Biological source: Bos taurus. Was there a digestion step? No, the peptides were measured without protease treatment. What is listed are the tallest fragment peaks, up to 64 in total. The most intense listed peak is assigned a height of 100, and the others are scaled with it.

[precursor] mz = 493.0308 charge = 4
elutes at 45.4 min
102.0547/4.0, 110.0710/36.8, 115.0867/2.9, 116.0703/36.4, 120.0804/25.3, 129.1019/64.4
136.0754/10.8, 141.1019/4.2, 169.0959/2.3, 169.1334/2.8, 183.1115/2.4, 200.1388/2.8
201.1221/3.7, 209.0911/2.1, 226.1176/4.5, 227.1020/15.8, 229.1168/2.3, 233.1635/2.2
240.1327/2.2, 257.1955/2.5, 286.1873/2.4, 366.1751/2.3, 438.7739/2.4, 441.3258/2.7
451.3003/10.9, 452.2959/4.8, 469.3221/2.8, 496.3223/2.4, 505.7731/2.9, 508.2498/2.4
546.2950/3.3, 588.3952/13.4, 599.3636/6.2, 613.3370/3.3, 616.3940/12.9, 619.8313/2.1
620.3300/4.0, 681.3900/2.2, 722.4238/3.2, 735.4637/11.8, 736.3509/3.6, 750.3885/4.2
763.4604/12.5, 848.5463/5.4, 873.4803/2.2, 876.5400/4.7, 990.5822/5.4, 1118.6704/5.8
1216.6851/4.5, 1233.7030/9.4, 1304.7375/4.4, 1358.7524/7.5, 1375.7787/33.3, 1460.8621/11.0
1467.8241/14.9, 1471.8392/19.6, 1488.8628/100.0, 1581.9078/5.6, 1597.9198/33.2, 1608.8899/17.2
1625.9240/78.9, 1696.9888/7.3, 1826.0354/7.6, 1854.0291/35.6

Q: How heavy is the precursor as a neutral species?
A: 1968.094 Da, obtained as 4 × (m/z − 1.00728).

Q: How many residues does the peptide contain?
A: Length: 17 residues.

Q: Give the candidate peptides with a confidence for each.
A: KRALFFLNKDAALHVEP
Assignment confidence: almost certain

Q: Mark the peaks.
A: y(1) = 116.0703 | b(4) = 469.3221 | b(5) = 616.3940 | b(6) = 763.4604 | b(7) = 876.5400 | b(7) 2+ = 438.7739 | b(8) = 990.5822 | b(9) = 1118.6704 | b(10) = 1233.7030 | b(11) = 1304.7375 | b(12) = 1375.7787 | b(13) = 1488.8628 | b(14) = 1625.9240 | b(16) = 1854.0291 | y(2)-H2O = 227.1020 | b(4)-NH3 = 452.2959 | b(5)-NH3 = 599.3636 | b(10)-NH3 = 1216.6851 | b(12)-NH3 = 1358.7524 | b(13)-NH3 = 1471.8392 | b(14)-NH3 = 1608.8899 | a(4) = 441.3258 | a(5) = 588.3952 | a(6) = 735.4637 | a(7) = 848.5463 | a(13) = 1460.8621 | a(14) = 1597.9198 | a(16) = 1826.0354 | int. VE-CO = 201.1221 | int. VE = 229.1168 | int. HVE = 366.1751 | Imm-E = 102.0547 | Imm-H = 110.0710 | Imm-F = 120.0804

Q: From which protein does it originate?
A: Vascular endothelial growth factor receptor 1 (FLT1, A0AAA9SN20), residues 1055 to 1071.

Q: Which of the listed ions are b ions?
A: b4, b5, b6, b7, b8, b9, b10, b11, b12, b13, b14 and b16.